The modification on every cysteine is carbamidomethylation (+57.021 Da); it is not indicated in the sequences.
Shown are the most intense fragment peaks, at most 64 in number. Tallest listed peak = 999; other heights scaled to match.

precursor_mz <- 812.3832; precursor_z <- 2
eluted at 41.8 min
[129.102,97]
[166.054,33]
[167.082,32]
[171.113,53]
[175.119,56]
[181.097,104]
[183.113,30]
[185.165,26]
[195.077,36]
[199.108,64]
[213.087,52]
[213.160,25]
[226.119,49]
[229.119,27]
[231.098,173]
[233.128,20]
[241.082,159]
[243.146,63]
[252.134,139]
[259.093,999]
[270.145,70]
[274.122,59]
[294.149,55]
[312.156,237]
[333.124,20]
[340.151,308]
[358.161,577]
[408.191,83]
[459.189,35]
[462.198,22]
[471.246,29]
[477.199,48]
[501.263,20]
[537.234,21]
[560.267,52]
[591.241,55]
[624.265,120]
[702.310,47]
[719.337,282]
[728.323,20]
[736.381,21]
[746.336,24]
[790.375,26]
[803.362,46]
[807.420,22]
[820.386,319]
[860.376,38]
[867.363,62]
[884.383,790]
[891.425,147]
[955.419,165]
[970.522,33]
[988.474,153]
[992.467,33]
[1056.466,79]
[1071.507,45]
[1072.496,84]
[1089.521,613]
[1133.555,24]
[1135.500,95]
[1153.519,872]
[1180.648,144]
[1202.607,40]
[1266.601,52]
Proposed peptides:
  EEVLPTAPYSENKM[Oxidation] (high)
Modified residues: oxidation on M14 | Formula: C70H110N16O26S | Calculated mass: 1622.7498 Da | Error: +1.3 ppm | Matched intensity: 82% | Backbone bonds with an ion: 11 of 13 | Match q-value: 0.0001 | Precursor neutral mass: 1622.752 Da
What each peak is:
y1+ 166.054
internal PT-CO 171.113
internal PT-H2O 181.097
internal VL-CO 185.165
internal PT 199.108
internal VL 213.160
internal EV 229.119
a2+ 231.098
b2-H2O+ 241.082
internal NK 243.146
internal PTA-H2O 252.134
b2+ 259.093
internal PTA 270.145
y2+ 294.149
b3-H2O+ 340.151
b3+ 358.161
y3+ 408.191
b4+ 471.246
internal PYSE 477.199
y4+ 537.234
y5-CH4SO+ 560.267
internal PYSEN 591.241
y5+ 624.265
internal PYSENK 719.337
y7-CH4SO+ 820.386
y7-NH3+ 867.363
y7+ 884.383
y8-CH4SO+ 891.425
y8+ 955.419
y9-CH4SO+ 992.467
y9+ 1056.466
y10-CH4SO+ 1089.521
y10-H2O+ 1135.500
y10+ 1153.519
y11-CH4SO+ 1202.607
y11+ 1266.601

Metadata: Species: Schistosoma mansoni. The study maps the proteins of the esophagus and gut of adult Schistosoma mansoni to find vaccine candidates targeted by protective immunity. Dissected esophageal fragments and male heads were compared by shotgun proteomics with the posterior third of the male body, used as a reference proteome for relative quantification. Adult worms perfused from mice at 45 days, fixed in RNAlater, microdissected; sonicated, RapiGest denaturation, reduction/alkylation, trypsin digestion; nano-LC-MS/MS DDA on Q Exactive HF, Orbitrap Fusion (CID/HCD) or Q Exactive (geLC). Experimental condition: material: esophageal fragment; time: adult, 45 days after mouse infection. Peptides were generated by digestion with trypsin.